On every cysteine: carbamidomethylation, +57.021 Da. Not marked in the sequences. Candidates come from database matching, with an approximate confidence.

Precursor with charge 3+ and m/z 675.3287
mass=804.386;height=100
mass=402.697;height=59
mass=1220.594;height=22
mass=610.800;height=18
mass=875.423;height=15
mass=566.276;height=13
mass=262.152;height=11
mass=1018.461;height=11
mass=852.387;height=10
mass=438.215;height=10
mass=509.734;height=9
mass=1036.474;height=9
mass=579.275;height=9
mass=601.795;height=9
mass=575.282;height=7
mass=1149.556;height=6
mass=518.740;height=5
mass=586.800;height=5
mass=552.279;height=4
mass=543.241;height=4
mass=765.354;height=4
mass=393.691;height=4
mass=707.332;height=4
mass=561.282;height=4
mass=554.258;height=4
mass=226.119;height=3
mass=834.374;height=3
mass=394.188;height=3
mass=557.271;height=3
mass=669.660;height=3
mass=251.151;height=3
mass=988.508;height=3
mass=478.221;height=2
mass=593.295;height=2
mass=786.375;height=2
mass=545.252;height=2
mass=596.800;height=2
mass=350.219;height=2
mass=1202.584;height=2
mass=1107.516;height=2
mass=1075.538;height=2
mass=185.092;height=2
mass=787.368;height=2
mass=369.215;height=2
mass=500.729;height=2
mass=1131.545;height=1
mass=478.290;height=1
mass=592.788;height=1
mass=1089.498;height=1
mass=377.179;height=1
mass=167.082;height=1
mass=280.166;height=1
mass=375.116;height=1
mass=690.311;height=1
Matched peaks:
804.386  y7
402.697  y7++
1220.594  b12
610.800  b12++
875.423  y8
566.276  b11-H2O++
262.152  y2
1018.461  b10-H2O
852.387  b8
438.215  y8++
509.734  b10-H2O++
1036.474  b10
579.275  y5
601.795  b12-H2O++
575.282  b11++
1149.556  b11
518.740  b10++
586.800  y11++
543.241  int PQTTD
765.354  b7
393.691  y7-H2O++
707.332  y6
226.119  int PQ
834.374  b8-H2O
394.188  y7-NH3++
669.660  parent-NH3+++
251.151  b2
988.508  y9
478.221  y4
786.375  y7-H2O
350.219  b3
1202.584  b12-H2O
1075.538  y10
185.092  int SP
369.215  int PSLA
1131.545  b11-H2O
377.179  y3
167.082  int SP-H2O
375.116  int N(deam)GDS
690.311  y6-NH3
Possible identities:
#1 LHVQN(deam)GDSPSLAPQTTDSR: 90%
#2 LHVQ(deam)NGDSPSLAPQTTDSR: 10%
Too few site-determining ions to place the modification firmly.
Modifications: deamidation on N5
Formula: C83H134N26O33
Calculated mass: 2022.9607 Da
Explained intensity: 92%
Protein: Probable G-protein coupled receptor 156 (GPR156, Q8NFN8)
Protein's organism: Homo sapiens
Measured neutral mass: 2022.964 Da
Order not fixed by the main ion series: L1-H2, Q4-D7, S18-R19

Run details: Sampled organism(s): Homo sapiens. Digestion was done with trypsin. Fragmentation was carried out by HCD.